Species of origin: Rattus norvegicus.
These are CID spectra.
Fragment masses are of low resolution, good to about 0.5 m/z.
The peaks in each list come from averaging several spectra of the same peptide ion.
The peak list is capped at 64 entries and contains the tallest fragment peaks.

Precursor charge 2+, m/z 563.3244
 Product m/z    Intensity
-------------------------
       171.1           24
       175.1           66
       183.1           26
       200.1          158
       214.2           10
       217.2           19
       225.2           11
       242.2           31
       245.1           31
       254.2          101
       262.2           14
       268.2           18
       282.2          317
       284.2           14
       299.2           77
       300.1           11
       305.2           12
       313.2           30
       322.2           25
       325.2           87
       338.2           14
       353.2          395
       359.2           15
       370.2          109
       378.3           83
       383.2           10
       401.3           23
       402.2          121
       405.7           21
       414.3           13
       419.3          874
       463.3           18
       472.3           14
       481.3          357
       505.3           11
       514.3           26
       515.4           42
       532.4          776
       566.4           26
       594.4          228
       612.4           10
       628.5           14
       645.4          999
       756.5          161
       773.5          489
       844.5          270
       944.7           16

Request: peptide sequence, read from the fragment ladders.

The precursor m/z of 563.3244 at charge 2+ translates to a neutral mass of 1124.634 Da.

y series from the C-terminal end, starting value H2O + H+ (19.018):
y1 175.1: +156.1 = R
y2 322.2: +147.1 = F
y3 419.3: +97.1 = P
y4 532.4: +113.1 = L/I
y5 645.4: +113.0 = L/I
y6 773.5: +128.1 = K/Q
y7 844.5: +71.0 = A
Gap from the last y ion to MH+: 281.1 = an unresolved gap

From the N-terminus, the b series, with one proton (1.007) as its origin:
b 183.1: +182.1 = an unresolved gap
b 282.2: +99.1 = V
b 353.2: +71.0 = A
b 481.3: +128.1 = K/Q
b 594.4: +113.1 = L/I

Together the steps give [gap 182.1]VA(K/Q)LLPFR, with each open stretch written as its mass. I and L are not distinguished.

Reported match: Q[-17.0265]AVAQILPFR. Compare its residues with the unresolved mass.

The gap of 182.1 is Q[-17.0265]A, calculated 182.069.
Peptide mass: 1124.634 Da (calculated).

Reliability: very strong, 99%
Peak assignments: 175.1 = y1 | 322.2 = y2 | 419.3 = y3 | 532.4 = y4 | 645.4 = y5 | 773.5 = y6 | 844.5 = y7 | 183.1 = b2 | 282.2 = b3 | 353.2 = b4 | 481.3 = b5 | 594.4 = b6 | 401.3 = y3-H2O | 402.2 = y3-NH3 | 514.3 = y4-H2O | 515.4 = y4-NH3 | 756.5 = y6-NH3 | 463.3 = b5-H2O | 254.2 = a3 | 325.2 = a4 | 566.4 = a6